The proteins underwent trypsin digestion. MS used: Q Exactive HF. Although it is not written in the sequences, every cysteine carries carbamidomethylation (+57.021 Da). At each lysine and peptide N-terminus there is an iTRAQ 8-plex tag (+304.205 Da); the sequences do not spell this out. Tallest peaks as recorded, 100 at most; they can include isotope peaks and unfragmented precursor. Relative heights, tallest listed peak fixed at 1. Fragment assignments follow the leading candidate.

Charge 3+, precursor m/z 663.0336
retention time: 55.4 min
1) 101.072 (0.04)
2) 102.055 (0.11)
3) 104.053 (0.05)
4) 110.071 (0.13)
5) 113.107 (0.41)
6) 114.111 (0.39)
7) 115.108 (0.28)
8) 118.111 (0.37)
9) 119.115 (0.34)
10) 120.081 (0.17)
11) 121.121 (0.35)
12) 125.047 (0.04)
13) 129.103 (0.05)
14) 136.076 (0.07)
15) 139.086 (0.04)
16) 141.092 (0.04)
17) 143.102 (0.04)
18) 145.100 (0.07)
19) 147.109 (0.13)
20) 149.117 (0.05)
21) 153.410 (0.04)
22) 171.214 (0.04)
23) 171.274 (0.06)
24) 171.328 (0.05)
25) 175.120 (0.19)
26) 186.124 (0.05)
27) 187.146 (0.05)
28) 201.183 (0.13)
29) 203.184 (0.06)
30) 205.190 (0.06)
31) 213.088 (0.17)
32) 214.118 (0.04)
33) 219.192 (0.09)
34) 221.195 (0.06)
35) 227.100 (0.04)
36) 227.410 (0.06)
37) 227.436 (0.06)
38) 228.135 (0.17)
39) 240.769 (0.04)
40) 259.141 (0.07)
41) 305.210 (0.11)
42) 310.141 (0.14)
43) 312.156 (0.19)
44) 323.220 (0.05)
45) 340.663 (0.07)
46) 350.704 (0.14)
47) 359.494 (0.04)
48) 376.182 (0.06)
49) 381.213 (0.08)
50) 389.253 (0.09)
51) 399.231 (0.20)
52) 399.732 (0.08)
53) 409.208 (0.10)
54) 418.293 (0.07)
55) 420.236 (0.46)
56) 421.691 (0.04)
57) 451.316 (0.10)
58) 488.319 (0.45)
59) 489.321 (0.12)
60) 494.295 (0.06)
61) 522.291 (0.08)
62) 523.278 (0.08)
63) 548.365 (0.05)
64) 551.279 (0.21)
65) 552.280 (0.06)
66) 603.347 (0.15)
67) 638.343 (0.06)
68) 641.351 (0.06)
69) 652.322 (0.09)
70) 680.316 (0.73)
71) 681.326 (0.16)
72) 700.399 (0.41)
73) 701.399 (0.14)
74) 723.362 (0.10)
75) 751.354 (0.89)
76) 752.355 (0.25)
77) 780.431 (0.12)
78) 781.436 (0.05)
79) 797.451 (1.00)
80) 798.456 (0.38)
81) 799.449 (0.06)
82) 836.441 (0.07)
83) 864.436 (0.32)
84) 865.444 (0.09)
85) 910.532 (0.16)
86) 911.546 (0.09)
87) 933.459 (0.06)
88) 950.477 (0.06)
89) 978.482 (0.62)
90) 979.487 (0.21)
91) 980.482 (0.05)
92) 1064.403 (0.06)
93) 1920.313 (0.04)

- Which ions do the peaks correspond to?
  102.055 imm(E), 104.053 imm(M), 113.107 reporter ion, 114.111 reporter ion, 115.108 reporter ion, 118.111 reporter ion, 119.115 reporter ion, 121.121 reporter ion, 175.120 y1, 186.124 y3-H2O(2+), 213.088 internal PD, 214.118 internal NV, 228.135 internal LN, 259.141 y2-NH3, 305.210 tag ion, 310.141 internal PPD, 312.156 internal PDV, 350.704 y6(2+), 389.253 y3, 399.231 y7(2+), 399.732 y7(2+) 13C, 409.208 internal PPDV, 420.236 b1, 488.319 y4, 489.321 y4 13C, 522.291 internal PPDVL, 523.278 a2, 551.279 b2, 552.280 b2 13C, 603.347 y5, 652.322 a3, 680.316 b3, 700.399 y6, 701.399 y6 13C, 723.362 a4, 751.354 b4, 752.355 b4 13C, 780.431 y7-NH3, 781.436 y7-NH3 13C, 797.451 y7, 798.456 y7 13C, 864.436 b5, 865.444 b5 13C, 910.532 y8, 978.482 b6, 979.487 b6 13C, 980.482 b6 13C2

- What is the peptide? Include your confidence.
  DMEALNVLPPDVLTR, high